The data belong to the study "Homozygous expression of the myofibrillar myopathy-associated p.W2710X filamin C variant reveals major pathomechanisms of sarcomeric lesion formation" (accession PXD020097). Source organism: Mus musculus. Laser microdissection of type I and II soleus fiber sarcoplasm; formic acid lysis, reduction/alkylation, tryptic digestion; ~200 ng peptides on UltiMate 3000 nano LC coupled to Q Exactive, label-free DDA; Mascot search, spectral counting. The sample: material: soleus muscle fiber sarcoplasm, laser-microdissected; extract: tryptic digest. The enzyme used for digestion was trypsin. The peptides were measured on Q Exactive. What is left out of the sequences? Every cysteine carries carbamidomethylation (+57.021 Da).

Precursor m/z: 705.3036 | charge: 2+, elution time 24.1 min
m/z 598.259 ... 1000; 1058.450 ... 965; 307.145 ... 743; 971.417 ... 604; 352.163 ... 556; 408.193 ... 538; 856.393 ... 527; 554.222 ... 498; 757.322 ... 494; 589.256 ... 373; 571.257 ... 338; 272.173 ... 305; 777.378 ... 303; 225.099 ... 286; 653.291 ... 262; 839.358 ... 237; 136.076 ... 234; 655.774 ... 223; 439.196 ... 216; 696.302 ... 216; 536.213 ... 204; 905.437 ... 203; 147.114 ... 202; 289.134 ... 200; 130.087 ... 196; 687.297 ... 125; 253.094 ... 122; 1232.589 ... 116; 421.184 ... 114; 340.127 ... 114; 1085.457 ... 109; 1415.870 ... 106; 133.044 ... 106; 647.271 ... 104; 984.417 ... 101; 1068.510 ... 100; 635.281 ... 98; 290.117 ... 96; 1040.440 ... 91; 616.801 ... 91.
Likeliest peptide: VDHSDVGEYTCK
Conf.: 0.99
Modifications: only the fixed ones; Molecular formula: C58H88N16O23S; Monoisotopic mass: 1408.5929 Da; Share of listed intensity explained: 87%; Cleavages seen: 10 of 11; From protein: Titin (Ttn, A2ASS6); Organism: Mus musculus; Measured neutral mass: 1408.593 Da; Stretches of unproven order: G7-E8
Ions assigned: {"130.087": "y1-NH3", "133.044": "immonium C(cam)", "136.076": "immonium Y", "147.114": "y1", "225.099": "int. HS", "253.094": "int. DH", "289.134": "y2-H2O", "290.117": "y2-NH3", "307.145": "y2", "340.127": "int. DHS", "352.163": "b3", "408.193": "y3", "421.184": "b4-H2O", "439.196": "b4", "536.213": "b5-H2O", "554.222": "b5", "571.257": "y4", "589.256": "y10-H2O^2", "598.259": "y10^2", "635.281": "b6-H2O", "653.291": "b6", "655.774": "y11^2", "696.302": "p-H2O^2", "757.322": "y6", "839.358": "b8", "856.393": "y7", "971.417": "y8", "984.417": "b9-H2O", "1040.440": "y9-H2O", "1058.450": "y9", "1085.457": "b10-H2O"}